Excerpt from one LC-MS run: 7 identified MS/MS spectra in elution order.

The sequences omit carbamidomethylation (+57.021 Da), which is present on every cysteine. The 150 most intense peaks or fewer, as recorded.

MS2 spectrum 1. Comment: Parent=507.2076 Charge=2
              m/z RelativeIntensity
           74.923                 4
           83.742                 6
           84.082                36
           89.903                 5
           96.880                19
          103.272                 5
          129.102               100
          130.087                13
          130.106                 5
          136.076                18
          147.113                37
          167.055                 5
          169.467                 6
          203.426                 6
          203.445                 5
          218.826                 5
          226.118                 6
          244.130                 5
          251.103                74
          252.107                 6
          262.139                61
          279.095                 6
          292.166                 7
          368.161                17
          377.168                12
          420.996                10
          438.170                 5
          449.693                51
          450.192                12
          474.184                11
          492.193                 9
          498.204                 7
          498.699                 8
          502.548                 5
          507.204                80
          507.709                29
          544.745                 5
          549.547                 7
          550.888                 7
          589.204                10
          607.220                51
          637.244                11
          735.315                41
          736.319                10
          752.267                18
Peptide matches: {"QEYSEDDK": "good, 90%"}
Elemental formula: C41H60N10O20 | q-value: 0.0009 | Protein's organism: Saccharomyces cerevisiae
Ions assigned:
- 129.102: y1-H2O
- 507.204: p 2+
- 262.139: y2
- 147.113: y1
- 84.082: imm. K-NH3
- 507.709: p 2+ isotope
- 136.076: imm. Y
- 752.267: b6
- 130.087: y1-NH3
- 377.168: y3
- 637.244: b5
- 498.699: p-NH3 2+
- 498.204: p-H2O 2+
- 244.130: y2-H2O
- 130.106: y1-H2O isotope

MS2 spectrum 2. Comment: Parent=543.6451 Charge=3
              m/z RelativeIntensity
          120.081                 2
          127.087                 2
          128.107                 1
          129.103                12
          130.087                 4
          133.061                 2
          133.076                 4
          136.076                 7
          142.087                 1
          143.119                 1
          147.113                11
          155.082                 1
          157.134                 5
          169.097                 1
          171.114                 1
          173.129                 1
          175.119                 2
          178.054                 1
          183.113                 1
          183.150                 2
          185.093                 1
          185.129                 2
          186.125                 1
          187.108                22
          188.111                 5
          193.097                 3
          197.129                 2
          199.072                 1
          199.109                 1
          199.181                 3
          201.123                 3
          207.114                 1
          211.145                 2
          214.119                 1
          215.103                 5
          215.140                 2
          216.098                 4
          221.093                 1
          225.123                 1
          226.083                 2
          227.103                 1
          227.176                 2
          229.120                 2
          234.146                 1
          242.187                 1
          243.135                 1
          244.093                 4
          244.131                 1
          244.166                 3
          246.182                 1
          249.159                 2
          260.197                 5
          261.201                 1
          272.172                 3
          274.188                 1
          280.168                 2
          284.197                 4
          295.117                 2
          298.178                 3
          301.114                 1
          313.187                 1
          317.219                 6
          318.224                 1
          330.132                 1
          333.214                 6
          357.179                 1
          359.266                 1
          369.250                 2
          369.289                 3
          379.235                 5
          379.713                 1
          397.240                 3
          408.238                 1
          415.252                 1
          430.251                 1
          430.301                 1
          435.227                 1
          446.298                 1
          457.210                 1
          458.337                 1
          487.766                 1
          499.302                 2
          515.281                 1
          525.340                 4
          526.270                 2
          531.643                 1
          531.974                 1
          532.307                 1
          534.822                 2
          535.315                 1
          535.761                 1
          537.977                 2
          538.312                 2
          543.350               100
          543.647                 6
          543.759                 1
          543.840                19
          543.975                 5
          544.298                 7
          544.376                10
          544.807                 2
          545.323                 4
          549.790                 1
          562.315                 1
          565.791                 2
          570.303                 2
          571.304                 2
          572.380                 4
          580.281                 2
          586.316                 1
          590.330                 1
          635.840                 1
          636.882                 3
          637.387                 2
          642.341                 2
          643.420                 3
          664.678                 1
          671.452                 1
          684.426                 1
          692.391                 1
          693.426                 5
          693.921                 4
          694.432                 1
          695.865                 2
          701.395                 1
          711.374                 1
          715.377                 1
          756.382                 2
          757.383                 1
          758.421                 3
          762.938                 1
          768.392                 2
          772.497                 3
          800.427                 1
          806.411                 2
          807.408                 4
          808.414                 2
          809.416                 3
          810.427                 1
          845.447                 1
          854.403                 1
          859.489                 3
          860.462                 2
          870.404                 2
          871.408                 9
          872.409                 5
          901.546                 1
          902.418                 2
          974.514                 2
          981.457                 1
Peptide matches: {"NEIKDKETVNVVLK": "firm, 99%"}
Elemental formula: C71H125N19O24 | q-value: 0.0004 | Protein's organism: Saccharomyces cerevisiae
Ions assigned:
- 129.103: y1-H2O
- 147.113: y1
- 543.647: p 3+
- 693.426: y12 2+
- 260.197: y2
- 244.093: b2
- 130.087: y1-NH3
- 216.098: a2
- 572.380: y5
- 636.882: y11 2+
- 772.497: y7
- 637.387: y11 2+ isotope
- 537.977: p-NH3 3+
- 226.083: b2-H2O
- 538.312: p-NH3 3+ isotope
- 671.452: y6
- 359.266: y3
- 901.546: y8
- 586.316: b10 2+
- 684.426: y12-H2O 2+
- 635.840: b11 2+
- 242.187: y2-H2O
- 711.374: b6-NH3
- 357.179: b3
- 458.337: y4
- 261.201: y2 isotope

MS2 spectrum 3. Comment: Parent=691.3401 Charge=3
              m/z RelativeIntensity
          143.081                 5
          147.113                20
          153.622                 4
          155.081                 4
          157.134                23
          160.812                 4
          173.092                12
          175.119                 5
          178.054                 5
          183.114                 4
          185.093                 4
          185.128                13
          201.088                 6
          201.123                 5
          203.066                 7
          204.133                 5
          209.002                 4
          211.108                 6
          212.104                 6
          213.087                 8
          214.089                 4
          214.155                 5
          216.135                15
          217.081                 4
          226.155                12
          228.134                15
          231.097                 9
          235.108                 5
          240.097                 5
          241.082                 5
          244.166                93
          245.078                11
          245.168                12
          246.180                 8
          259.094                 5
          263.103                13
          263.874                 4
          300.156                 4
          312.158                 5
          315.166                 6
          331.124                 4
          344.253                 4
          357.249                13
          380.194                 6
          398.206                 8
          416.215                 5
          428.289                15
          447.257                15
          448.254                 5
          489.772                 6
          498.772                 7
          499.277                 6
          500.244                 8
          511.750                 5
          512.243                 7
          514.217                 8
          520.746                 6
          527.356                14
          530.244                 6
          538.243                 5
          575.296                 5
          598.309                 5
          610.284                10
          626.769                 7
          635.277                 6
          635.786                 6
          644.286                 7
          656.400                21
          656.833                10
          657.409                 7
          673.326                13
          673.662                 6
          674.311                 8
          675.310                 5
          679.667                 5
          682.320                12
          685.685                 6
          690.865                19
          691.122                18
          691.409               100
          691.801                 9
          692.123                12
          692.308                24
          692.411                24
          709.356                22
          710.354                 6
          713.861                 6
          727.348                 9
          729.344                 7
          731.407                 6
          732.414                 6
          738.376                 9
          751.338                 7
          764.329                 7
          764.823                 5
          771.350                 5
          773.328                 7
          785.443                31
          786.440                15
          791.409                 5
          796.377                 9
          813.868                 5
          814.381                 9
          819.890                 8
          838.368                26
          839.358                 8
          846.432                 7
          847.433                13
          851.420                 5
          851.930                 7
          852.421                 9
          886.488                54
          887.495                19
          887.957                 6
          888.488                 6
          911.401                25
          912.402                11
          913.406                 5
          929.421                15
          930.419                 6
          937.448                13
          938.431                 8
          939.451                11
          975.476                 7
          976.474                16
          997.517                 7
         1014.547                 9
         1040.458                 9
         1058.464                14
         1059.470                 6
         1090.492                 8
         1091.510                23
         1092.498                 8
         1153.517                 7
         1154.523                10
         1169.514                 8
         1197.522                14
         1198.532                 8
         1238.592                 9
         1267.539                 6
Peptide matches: {"EASKPDVSDEQTEEVALPK": "firm, 99%"}
Elemental formula: C87H142N22O36 | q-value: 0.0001 | Protein's organism: Saccharomyces cerevisiae
Ions assigned:
- 244.166: y2
- 886.488: y8
- 785.443: y7
- 911.401: b9-H2O
- 157.134: int AL-CO
- 709.356: b7-H2O
- 656.400: y6
- 147.113: y1
- 887.495: y8 isotope
- 428.289: y4
- 929.421: b9
- 216.135: int SK
- 786.440: y7 isotope
- 1058.464: b10
- 527.356: y5
- 357.249: y3
- 185.128: int AL
- 673.326: y12 2+
- 245.168: y2 isotope
- 226.155: y2-H2O
- 173.092: a2
- 912.402: b9-H2O isotope
- 245.078: int DE
- 610.284: b6-H2O
- 1014.547: y9
- 1040.458: b10-H2O
- 796.377: b8-H2O
- 231.097: int TE
- 213.087: int PD
- 398.206: b4-H2O
- 514.217: int PDVSD
- 819.890: y15-H2O 2+
- 997.517: y9-NH3
- 644.286: b12 2+
- 773.328: b14 2+
- 203.066: int SD
- 764.329: b14-H2O 2+
- 498.772: y9-H2O 2+
- 657.409: y6 isotope
- 201.088: b2
- 710.354: b7-H2O isotope
- 1059.470: b10 isotope
- 499.277: y9-H2O 2+ isotope
- 930.419: b9 isotope
- 635.277: b12-H2O 2+
- 713.861: y13-H2O 2+
- 913.406: b9-H2O 2nd isotope
- 312.158: int PDV
- 259.094: int EE
- 813.868: b15-H2O 2+
- 416.215: b4
- 241.082: int EE-H2O
- 300.156: int EVA
- 217.081: int DE-CO
- 185.093: int PD-CO

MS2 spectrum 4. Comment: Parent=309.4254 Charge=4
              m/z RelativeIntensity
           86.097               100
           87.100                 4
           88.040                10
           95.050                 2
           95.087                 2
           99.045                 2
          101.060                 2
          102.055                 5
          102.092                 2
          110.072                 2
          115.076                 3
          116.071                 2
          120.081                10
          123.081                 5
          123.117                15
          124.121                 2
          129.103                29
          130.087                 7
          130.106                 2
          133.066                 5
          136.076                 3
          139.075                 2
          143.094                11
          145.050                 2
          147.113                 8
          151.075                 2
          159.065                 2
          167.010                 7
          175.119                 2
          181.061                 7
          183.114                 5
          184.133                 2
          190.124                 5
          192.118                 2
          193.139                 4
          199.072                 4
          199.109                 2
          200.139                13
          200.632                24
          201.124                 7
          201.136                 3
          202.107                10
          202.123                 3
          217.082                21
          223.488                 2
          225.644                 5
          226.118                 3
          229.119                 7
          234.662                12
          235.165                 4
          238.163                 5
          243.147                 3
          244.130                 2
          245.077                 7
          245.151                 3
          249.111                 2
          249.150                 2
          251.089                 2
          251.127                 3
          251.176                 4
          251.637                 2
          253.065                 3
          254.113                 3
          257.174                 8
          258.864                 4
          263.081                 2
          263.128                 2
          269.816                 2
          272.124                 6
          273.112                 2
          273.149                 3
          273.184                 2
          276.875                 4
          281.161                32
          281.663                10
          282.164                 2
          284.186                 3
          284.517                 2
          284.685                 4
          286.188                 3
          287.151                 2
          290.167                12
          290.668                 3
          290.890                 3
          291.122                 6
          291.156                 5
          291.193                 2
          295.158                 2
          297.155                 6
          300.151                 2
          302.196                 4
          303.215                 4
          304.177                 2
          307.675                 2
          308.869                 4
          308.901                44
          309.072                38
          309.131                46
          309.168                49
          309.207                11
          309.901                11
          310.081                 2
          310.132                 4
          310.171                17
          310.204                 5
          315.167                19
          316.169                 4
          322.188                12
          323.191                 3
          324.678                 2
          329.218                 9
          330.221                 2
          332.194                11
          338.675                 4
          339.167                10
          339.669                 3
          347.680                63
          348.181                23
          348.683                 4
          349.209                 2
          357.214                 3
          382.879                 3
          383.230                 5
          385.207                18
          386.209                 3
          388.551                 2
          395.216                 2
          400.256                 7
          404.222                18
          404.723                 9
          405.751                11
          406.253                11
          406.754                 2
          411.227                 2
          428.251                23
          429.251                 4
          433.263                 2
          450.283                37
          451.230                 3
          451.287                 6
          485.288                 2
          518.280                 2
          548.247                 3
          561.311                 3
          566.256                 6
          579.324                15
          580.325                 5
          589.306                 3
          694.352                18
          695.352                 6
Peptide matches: {"AKDILDEFRK": "firm, 99%"}
Elemental formula: C55H91N15O17 | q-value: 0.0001 | Protein's organism: Saccharomyces cerevisiae
Ions assigned:
- 86.097: imm. L/I
- 347.680: y5 2+
- 450.283: y3
- 281.161: y4-H2O 2+
- 129.103: y1-H2O
- 428.251: b4
- 348.181: y5 2+ isotope
- 217.082: int DE-CO
- 315.167: b3
- 404.222: y6 2+
- 694.352: y5
- 579.324: y4
- 200.139: b2
- 290.167: y4 2+
- 281.663: y4-H2O 2+ isotope
- 339.167: y5-NH3 2+
- 120.081: imm. F
- 88.040: imm. D
- 404.723: y6 2+ isotope
- 147.113: y1
- 201.124: int DI-CO
- 400.256: a4
- 245.077: int DE
- 130.087: y1-NH3
- 229.119: int DI
- 695.352: y5 isotope
- 451.287: y3 isotope
- 297.155: b3-H2O
- 580.325: y4 isotope
- 102.055: imm. E
- 183.114: b2-NH3
- 225.644: y3 2+
- 303.215: y2
- 348.683: y5 2+ 2nd isotope
- 87.100: imm. L/I isotope
- 429.251: b4 isotope
- 338.675: y5-H2O 2+
- 316.169: b3 isotope
- 290.668: y4 2+ isotope
- 286.188: y2-NH3
- 548.247: int DEFR
- 339.669: y5-NH3 2+ isotope
- 561.311: y4-H2O
- 357.214: int KDI
- 282.164: y4-H2O 2+ 2nd isotope
- 269.816: y6 3+
- 130.106: y1-H2O isotope
- 244.130: int KD
- 388.551: y9 3+
- 304.177: int FR
- 518.280: y8 2+
- 411.227: b4-NH3
- 395.216: y6-H2O 2+

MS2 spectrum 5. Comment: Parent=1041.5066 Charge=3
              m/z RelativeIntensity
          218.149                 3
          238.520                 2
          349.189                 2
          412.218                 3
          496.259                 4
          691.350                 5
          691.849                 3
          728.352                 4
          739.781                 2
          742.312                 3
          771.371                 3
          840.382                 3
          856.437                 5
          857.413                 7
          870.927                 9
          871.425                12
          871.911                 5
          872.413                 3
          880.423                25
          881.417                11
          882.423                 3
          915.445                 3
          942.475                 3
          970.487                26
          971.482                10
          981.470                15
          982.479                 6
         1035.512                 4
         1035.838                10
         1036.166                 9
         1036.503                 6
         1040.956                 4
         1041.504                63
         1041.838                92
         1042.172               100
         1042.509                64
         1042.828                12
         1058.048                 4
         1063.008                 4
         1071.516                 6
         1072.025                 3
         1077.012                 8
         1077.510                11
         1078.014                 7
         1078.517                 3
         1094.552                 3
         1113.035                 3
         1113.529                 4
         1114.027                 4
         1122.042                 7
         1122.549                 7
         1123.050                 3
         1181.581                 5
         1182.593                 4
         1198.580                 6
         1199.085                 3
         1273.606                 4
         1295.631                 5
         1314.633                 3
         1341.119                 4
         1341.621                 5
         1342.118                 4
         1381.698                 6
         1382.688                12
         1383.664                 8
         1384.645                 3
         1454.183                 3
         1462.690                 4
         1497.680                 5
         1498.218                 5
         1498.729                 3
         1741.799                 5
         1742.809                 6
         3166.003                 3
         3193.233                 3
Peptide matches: {"KAIENGDEIPKGEPFDSNSITPGTEFMAK": "firm, 99%"}
Elemental formula: C136H212N34O48S | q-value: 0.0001 | Protein's organism: Saccharomyces cerevisiae
Ions assigned:
- 1042.172: p 3+ 2nd isotope
- 1041.838: p 3+ isotope
- 1042.509: p 3+ 3rd isotope
- 1041.504: p 3+
- 970.487: b9
- 880.423: y8
- 981.470: y9
- 871.425: b16 2+ isotope
- 1077.510: y20 2+ isotope
- 1035.838: p-NH3 3+
- 971.482: b9 isotope
- 1036.166: p-NH3 3+ isotope
- 870.927: b16 2+
- 1077.012: y20 2+
- 857.413: b8
- 1078.014: y20 2+ 2nd isotope
- 1122.042: b21 2+
- 1122.549: b21 2+ isotope
- 1036.503: p-NH3 3+ 2nd isotope
- 1381.698: b13
- 1742.809: y16 isotope
- 1071.516: b20 2+
- 982.479: y9 isotope
- 1181.581: y11
- 1741.799: y16
- 691.350: b13 2+
- 1295.631: y12
- 1497.680: y14
- 1341.621: y25 2+ isotope
- 1035.512: p-H2O 3+
- 1342.118: y25 2+ 2nd isotope
- 1341.119: y25 2+
- 1063.008: b20-NH3 2+
- 496.259: y4
- 1182.593: y11 isotope
- 728.352: b7
- 1114.027: b21-H2O 2+ 2nd isotope
- 1113.529: b21-H2O 2+ isotope
- 218.149: y2
- 1072.025: b20 2+ isotope
- 1094.552: y10
- 691.849: b13 2+ isotope
- 1113.035: b21-H2O 2+
- 1078.517: y20 2+ 3rd isotope
- 412.218: int PKGE
- 840.382: b8-NH3
- 1123.050: b21 2+ 2nd isotope
- 349.189: y3

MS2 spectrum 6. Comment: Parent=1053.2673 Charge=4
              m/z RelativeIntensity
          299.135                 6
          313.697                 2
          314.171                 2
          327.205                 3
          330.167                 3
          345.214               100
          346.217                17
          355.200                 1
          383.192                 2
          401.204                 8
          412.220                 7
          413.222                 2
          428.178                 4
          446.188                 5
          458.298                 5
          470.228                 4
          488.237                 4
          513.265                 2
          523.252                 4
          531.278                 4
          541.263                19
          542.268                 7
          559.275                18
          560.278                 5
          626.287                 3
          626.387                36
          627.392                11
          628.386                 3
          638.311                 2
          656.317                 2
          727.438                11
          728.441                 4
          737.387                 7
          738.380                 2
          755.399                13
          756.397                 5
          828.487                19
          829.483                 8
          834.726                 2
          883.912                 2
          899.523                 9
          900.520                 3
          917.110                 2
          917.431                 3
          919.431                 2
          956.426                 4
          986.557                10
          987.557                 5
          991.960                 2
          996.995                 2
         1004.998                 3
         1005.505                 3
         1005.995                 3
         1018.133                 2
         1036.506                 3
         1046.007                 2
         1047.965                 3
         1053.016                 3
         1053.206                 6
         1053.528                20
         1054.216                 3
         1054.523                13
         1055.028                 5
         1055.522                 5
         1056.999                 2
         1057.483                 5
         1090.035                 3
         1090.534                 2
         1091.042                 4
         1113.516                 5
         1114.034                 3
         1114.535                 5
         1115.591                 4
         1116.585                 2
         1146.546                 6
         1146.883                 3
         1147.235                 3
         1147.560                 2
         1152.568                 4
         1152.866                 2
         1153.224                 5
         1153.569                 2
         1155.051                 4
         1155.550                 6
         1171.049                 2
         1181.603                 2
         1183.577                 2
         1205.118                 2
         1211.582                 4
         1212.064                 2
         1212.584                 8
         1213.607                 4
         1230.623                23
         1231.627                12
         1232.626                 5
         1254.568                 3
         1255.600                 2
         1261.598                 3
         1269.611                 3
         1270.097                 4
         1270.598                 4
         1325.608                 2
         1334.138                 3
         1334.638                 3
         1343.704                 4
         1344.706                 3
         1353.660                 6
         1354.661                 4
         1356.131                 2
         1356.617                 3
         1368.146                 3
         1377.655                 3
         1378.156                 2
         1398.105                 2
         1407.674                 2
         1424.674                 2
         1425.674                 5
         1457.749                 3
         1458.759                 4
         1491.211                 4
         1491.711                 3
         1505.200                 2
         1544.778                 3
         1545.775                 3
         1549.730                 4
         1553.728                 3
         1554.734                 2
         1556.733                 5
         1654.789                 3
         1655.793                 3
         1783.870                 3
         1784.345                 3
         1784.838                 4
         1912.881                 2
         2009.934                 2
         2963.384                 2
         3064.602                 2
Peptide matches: {"SAIESAPVPPSEQVKEETEVAETEQSNIDESATTPAIPTK": "firm, 99%"}
Elemental formula: C178H289N45O72 | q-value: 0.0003 | Protein's organism: Saccharomyces cerevisiae
Ions assigned:
- 345.214: y3
- 626.387: y6
- 1230.623: y12
- 541.263: b6-H2O
- 828.487: y8
- 559.275: b6
- 346.217: y3 isotope
- 755.399: b8
- 1231.627: y12 isotope
- 727.438: y7
- 627.392: y6 isotope
- 986.557: y10
- 899.523: y9
- 829.483: y8 isotope
- 401.204: b4
- 737.387: b8-H2O
- 542.268: b6-H2O isotope
- 458.298: y4
- 987.557: y10 isotope
- 1425.674: b27-NH3 2+
- 560.278: b6 isotope
- 1232.626: y12 2nd isotope
- 756.397: b8 isotope
- 446.188: int TEQS
- 1343.704: y13
- 728.441: y7 isotope
- 1213.607: y12-NH3
- 1091.042: b21 2+ 2nd isotope
- 1115.591: y11
- 470.228: b5-H2O
- 488.237: b5
- 1458.759: y14 isotope
- 1784.838: b34-NH3 2+ isotope
- 1152.568: y32 3+
- 531.278: a6
- 1655.793: y16-NH3
- 900.520: y9 isotope
- 1344.706: y13 isotope
- 1368.146: b26-H2O 2+
- 1269.611: b24 2+
- 1090.035: b21 2+
- 1544.778: y15
- 1004.998: b19 2+
- 1784.345: b34-NH3 2+
- 1005.505: b19 2+ isotope
- 1457.749: y14
- 1545.775: y15 isotope
- 327.205: y3-H2O
- 330.167: int IES
- 1783.870: y17-H2O
- 1090.534: b21 2+ isotope
- 1046.007: b20-NH3 2+
- 638.311: b7-H2O
- 1116.585: y11 isotope
- 2963.384: b28-NH3
- 314.171: int AIE
- 656.317: b7
- 383.192: b4-H2O
- 313.697: y6 2+
- 355.200: int SAPV

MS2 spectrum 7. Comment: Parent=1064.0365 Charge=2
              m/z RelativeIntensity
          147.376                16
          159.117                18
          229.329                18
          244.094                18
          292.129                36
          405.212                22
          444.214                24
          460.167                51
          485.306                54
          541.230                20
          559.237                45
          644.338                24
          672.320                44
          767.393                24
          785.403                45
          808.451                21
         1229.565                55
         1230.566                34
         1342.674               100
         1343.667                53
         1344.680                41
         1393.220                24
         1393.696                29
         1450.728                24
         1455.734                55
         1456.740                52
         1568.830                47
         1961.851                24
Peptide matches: {"TDQDVLIIM[+15.9949]DTNIYSELK": "good, 90%"}
Elemental formula: C92H151N21O34S | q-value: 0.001 | Protein's organism: Saccharomyces cerevisiae
Ions assigned:
- 1342.674: y11
- 1229.565: y10
- 1455.734: y12
- 1343.667: y11 isotope
- 1456.740: y12 isotope
- 460.167: b4
- 1568.830: y13
- 559.237: b5
- 785.403: b7
- 672.320: b6
- 1344.680: y11 2nd isotope
- 1230.566: y10 isotope
- 767.393: b7-H2O
- 541.230: b5-H2O
- 244.094: int DQ

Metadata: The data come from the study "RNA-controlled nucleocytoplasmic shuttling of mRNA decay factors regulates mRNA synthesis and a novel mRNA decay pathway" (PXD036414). Biological source: Saccharomyces cerevisiae. FLAG-tagged Xrn1 interactome affinity purified from yeast, separated by SDS-PAGE, in-gel trypsin digestion, LC-MS/MS on Q Exactive. Conditions of this sample: treatment: anti-FLAG pull-down (bait Xrn1-FLAG); extract: SDS-PAGE in-gel tryptic digest. The proteins had been digested by trypsin. The fragmentation method was HCD, and the measurements were made on Q Exactive.